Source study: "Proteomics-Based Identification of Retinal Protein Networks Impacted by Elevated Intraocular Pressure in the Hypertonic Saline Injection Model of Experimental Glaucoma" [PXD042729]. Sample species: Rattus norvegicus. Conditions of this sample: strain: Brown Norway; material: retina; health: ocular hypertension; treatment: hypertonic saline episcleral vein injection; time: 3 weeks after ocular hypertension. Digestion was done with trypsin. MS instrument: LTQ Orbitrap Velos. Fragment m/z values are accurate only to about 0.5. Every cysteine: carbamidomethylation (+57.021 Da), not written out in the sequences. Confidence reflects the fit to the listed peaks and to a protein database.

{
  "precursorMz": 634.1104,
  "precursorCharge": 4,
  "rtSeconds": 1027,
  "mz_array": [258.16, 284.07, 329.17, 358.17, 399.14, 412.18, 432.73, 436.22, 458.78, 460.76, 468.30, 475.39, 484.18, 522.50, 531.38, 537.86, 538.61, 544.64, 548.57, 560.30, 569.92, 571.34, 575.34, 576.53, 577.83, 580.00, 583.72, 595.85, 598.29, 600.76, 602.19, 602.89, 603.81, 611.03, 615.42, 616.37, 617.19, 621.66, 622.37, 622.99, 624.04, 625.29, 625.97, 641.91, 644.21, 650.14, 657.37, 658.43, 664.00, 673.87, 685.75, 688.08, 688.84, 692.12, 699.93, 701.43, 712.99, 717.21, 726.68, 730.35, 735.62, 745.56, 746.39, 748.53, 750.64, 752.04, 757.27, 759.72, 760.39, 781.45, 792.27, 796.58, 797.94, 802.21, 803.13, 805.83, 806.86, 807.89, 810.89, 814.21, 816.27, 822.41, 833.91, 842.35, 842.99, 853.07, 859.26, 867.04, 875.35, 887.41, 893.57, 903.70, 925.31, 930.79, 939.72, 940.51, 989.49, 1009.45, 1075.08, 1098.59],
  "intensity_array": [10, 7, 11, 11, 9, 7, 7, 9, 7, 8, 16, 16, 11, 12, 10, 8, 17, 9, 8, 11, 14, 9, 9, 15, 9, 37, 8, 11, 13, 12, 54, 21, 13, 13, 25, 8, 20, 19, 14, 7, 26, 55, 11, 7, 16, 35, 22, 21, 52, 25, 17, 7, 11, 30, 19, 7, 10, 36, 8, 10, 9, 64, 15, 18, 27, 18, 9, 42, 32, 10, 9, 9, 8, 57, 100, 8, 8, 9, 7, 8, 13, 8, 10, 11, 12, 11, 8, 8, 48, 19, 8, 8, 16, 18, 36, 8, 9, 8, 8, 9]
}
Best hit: KKESLVFAQTDKPIYKPGQTVR [99%]
Monoisotopic mass: 2532.4064 Da; Mass error: +2.4 ppm; Explained intensity: 19%; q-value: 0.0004; Neutral mass: 2532.412 Da
Fragment matches: 560.30 y5+, 657.37 y6+, 580.00 y10++, 701.43 y12++, 752.04 y13++, 816.27 y14++, 925.31 y16++, 650.14 y17+++, 717.21 y19+++, 759.72 y20+++, 903.70 b8+, 875.35 b15++, 358.17 a3+ or y3-NH3+, 644.21 y11++ or y17-H2O+++